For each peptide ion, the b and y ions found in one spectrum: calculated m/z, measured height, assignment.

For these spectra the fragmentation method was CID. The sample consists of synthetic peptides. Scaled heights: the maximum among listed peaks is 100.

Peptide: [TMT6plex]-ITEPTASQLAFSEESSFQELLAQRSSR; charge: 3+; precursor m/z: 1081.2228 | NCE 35
343.254 5 b1
349.183 1 y3
444.302 3 b2
465.778 7 y8 2+
573.345 20 b3
667.862 2 y11 2+
711.378 2 y12 2+
754.894 16 y13 2+
771.445 3 b5
819.416 7 y14 2+
842.482 6 b6
927.453 3 y16 2+
929.514 3 b7
930.548 3 y8
1000.987 4 y17 2+
1036.506 4 y18 2+
1057.573 4 b8
1059.591 19 y9
1093.048 2 y19 2+
1157.077 2 y20 2+
1170.657 9 b9
1200.593 4 y21 2+
1236.112 5 y22 2+
1241.694 8 b10
1286.635 3 y23 2+
1335.162 100 y24 2+
1388.762 6 b11
1399.683 16 y25 2+
1447.243 5 b24 2+
1450.207 80 y26 2+
1475.794 2 b12
1508.782 3 y13
1534.275 12 b26 2+
1604.837 3 b13
1733.880 5 b14
1820.911 1 b15

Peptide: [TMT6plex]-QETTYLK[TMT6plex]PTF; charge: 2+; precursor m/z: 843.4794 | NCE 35
358.229 5 b1
364.187 2 y3
487.271 9 b2
588.319 4 b3
661.890 100 b7 2+
689.367 5 b4
710.416 2 b8 2+
721.445 11 y4
760.940 15 b9 2+
852.430 6 b5
965.514 13 b6
997.592 4 y6
1098.640 4 y7
1199.687 7 y8
1322.772 5 b7
1328.730 5 y9

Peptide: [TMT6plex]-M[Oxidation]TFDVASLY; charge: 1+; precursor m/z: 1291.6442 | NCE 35
377.206 2 b1
478.253 4 b2
625.322 9 b3
740.349 76 b4
839.417 73 b5
910.454 85 b6
915.446 29 y8
997.486 71 b7
1110.570 100 b8

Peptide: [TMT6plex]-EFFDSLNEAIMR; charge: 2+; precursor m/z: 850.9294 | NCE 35
306.159 1 y2
359.213 16 b1
419.243 1 y3
490.281 19 y4
506.281 13 b2
619.323 4 y5
653.350 11 b3
671.827 3 y11 2+
733.366 9 y6
768.377 96 b4
855.409 5 b5
933.482 100 y8
968.493 11 b6
1048.509 13 y9
1082.536 6 b7
1195.578 14 y10
1211.578 13 b8
1282.615 9 b9
1342.646 17 y11
1395.699 8 b10
1526.740 7 b11

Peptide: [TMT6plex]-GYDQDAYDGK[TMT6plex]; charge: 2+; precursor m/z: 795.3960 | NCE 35
287.192 3 b1
376.276 3 y1
433.297 100 y2
450.255 7 b2
548.324 9 y3
565.282 81 b3
693.341 9 b4
711.387 12 y4
782.425 45 y5
808.367 57 b5
879.405 11 b6
897.452 7 y6
1025.510 26 y7
1042.468 7 b7
1140.537 7 y8
1157.495 82 b8
1214.516 2 b9
1303.600 2 y9

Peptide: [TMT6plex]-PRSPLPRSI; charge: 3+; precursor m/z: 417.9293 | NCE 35
132.102 2 y1
188.121 1 y3 2+
219.134 7 y2
236.648 8 y4 2+
242.166 100 b2 2+
285.682 70 b3 2+
327.223 2 b1
334.208 2 b4 2+
341.716 5 y6 2+
375.235 6 y3
385.232 4 y7 2+
390.750 46 b5 2+
439.276 2 b6 2+
472.288 84 y4
483.324 4 b2
517.327 3 b7 2+
570.356 11 b3
585.372 6 y5
682.425 53 y6
769.457 16 y7
780.493 2 b5

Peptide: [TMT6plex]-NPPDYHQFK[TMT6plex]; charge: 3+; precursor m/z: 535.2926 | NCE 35
344.213 6 b1
376.276 19 y1
394.734 9 y4 2+
441.266 2 b2
476.266 100 y5 2+
477.238 31 b6 2+
523.344 44 y2
541.267 3 b7 2+
582.306 1 y7 2+
614.801 8 b8 2+
630.832 10 y8 2+
651.403 40 y3
653.346 96 b4
788.462 2 y4
816.409 17 b5
953.468 3 b6

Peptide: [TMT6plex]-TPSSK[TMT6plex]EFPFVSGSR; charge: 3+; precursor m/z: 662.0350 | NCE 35
319.172 1 y3
331.218 18 b1
406.204 4 y4
480.300 5 b5 2+
505.273 3 y5
515.303 1 b3
544.821 32 b6 2+
602.335 2 b4
618.355 34 b7 2+
652.341 19 y6
691.885 3 y10 2+
735.401 3 y11 2+
740.416 16 b9 2+
749.394 20 y7
778.917 2 y12 2+
789.950 20 b10 2+
827.444 100 y13 2+
833.466 8 b11 2+
861.977 5 b12 2+
896.462 25 y8
905.493 17 b13 2+
1025.505 3 y9